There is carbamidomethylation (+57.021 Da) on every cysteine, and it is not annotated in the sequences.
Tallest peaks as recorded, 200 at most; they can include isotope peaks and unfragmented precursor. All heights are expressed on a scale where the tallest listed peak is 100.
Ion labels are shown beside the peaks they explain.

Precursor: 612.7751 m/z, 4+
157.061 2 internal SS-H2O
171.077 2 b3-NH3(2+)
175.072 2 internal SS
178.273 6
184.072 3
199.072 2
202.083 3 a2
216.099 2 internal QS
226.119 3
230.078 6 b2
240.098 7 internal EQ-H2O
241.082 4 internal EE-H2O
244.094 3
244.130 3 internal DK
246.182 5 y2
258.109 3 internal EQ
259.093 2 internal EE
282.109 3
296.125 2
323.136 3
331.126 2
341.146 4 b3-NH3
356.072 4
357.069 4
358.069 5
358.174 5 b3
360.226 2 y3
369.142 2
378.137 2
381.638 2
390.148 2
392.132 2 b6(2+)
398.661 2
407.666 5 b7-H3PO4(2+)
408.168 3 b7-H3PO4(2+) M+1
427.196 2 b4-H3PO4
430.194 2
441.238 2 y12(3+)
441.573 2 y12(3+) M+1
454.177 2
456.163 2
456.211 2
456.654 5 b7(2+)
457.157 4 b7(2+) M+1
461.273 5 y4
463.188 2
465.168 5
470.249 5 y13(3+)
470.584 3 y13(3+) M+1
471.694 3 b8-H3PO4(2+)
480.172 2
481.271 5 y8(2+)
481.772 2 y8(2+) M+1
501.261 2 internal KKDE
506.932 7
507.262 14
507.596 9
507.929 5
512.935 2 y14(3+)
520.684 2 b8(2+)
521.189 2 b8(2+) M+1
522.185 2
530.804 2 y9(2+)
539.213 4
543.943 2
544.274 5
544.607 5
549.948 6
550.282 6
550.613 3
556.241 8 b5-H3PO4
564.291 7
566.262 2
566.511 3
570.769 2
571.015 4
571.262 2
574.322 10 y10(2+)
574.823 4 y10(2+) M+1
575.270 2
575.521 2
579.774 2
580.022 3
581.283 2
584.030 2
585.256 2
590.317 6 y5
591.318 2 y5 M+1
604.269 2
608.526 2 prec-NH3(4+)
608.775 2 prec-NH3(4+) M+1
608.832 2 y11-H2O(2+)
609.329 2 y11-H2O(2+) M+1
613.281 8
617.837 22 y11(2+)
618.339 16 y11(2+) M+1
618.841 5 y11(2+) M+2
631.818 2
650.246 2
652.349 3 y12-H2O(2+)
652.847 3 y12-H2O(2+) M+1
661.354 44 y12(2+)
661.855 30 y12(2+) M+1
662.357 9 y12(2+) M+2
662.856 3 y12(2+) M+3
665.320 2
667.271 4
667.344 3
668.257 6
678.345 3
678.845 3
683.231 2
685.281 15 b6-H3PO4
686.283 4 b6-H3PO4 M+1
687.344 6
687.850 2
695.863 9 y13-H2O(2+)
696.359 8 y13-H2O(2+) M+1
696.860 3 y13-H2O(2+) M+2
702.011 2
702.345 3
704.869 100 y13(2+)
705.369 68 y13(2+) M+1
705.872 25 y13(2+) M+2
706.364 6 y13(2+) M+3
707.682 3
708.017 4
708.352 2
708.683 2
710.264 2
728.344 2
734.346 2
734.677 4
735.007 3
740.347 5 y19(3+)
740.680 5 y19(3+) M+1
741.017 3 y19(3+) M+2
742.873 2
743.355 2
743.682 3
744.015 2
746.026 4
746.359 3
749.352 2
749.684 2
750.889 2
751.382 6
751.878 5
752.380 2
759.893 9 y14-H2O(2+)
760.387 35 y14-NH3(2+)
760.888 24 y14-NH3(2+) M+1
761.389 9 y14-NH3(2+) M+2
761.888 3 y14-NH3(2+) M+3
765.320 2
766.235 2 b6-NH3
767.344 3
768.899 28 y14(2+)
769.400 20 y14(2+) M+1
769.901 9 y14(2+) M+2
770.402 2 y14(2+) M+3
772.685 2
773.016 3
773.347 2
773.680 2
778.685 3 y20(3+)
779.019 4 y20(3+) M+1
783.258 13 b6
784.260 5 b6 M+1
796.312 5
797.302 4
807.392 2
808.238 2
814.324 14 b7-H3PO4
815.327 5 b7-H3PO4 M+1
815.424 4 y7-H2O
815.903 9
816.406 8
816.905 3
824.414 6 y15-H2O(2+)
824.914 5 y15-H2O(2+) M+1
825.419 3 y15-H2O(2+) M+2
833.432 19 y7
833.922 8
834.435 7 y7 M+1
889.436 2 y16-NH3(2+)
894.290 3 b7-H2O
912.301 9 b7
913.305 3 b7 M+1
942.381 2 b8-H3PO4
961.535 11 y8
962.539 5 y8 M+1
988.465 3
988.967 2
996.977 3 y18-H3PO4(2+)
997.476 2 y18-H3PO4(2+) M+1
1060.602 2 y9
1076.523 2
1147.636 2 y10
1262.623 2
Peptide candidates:
* NDKS(ph)EEEQSSSSVKKDETNVK (prob. 0.99)
Calculated mass: 2447.0701 Da
Precursor error: +0.5 ppm
Measured neutral mass: 2447.071 Da

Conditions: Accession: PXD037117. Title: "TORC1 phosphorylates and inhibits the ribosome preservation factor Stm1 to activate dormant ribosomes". Organisms in this study: Saccharomyces cerevisiae and Homo sapiens. Experimental condition: extract: phosphopeptides (Fe(III)-IMAC enrichment). The instrument was Orbitrap Fusion Lumos.